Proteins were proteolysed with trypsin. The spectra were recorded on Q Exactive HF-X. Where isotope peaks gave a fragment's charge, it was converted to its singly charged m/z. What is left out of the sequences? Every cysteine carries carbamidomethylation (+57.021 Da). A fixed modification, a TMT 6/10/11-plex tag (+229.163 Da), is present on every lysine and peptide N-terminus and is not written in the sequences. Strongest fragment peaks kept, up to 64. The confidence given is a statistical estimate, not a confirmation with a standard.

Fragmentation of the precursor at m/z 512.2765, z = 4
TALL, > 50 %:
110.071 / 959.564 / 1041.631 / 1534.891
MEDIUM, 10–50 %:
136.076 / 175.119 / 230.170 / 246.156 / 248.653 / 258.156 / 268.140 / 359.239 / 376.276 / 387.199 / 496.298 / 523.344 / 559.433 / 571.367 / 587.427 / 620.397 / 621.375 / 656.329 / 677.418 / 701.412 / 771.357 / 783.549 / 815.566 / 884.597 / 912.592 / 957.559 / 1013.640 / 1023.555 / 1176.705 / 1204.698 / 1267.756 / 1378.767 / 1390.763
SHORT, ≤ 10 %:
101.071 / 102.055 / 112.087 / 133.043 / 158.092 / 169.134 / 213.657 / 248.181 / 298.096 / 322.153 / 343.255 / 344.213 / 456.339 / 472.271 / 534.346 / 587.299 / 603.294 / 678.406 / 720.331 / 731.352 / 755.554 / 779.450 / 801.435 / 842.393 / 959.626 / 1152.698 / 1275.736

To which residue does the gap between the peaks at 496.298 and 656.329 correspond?
The spacing of 160.031 matches cysteine (C) with carbamidomethylation, whose residue mass is 160.031.

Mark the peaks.
b5 1041.631
imm. H 110.071
cleaved tag 230.170
b4 912.592
imm. Y 136.076
y5 656.329
y1 175.119
y3 359.239
a5 1013.640
b6 1204.698
y4 496.298
y6 771.357
b8 1390.763
a6 1176.705
y4(2+) 248.653
b1 587.427
y2 246.156
b3 783.549
a1 559.433
a4 884.597
b7 1275.736
a3 755.554
y1-NH3 158.092
y7 842.393
imm. E 102.055
imm. R-NH3 112.087
imm. C(cam) 133.043

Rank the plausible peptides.
KPVEEYAN[Deamidated]CHLAR
Confidence: secure

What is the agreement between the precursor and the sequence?
theoretical_mz=512.2765; error=0.0 ppm.

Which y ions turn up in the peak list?
y1, y2, y3, y4, y5, y6 and y7.

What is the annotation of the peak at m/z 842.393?
Peak m/z 842.393 -> y7: the last 7 residues (ANCHLAR), charge 1+.